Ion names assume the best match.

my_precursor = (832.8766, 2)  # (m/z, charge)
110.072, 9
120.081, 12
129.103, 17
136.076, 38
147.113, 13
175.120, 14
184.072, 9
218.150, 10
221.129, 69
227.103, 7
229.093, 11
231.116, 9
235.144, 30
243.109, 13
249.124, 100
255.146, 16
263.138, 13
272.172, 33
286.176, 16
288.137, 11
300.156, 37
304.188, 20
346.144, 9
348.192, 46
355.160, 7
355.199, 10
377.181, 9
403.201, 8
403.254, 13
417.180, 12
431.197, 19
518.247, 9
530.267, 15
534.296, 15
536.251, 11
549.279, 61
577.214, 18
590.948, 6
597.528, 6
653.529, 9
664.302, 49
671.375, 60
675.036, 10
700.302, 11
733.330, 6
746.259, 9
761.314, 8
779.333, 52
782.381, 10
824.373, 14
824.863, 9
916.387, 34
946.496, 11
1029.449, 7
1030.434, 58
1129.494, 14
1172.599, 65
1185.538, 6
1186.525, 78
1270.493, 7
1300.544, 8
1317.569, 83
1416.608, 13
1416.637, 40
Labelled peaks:
y1 175.120
y2 272.172
y4 549.279
y5 664.302
y6 779.333
y7 916.387
y8 1030.434
y9 1129.494
y10 1186.525
y11 1317.569
y12 1416.637
b2 249.124
b3 348.192
b5 536.251
y2-NH3 255.146
y6-H2O 761.314
y11-NH3 1300.544
y12-NH3^2 700.302
b2-H2O 231.116
b5-H2O 518.247
a2 221.129
precursor-NH3^2 824.373
int(VMG) 288.137
immonium H 110.072
immonium F 120.081
immonium Y 136.076
Match: TFVMGVNHN[+0.9840]DYNPR, probability 0.99
PTMs: deamidation on N9
Chemical formula: C72H105N21O23S
Share of listed intensity explained: 61%
Bond coverage: 11 of 13
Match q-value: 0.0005
Measured neutral mass: 1663.739 Da
Stretches of unproven order: T1-F2, Y11-N12

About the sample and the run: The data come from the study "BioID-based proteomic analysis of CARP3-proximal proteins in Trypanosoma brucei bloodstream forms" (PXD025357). Taxonomy: Trypanosoma brucei. Sample conditions: material: cells; time: bloodstream form. The digestion used trypsin. The mass spectrometer used for acquisition was Q Exactive. Fragment m/z values are singly charged equivalents where a charge could be assigned, and as recorded otherwise.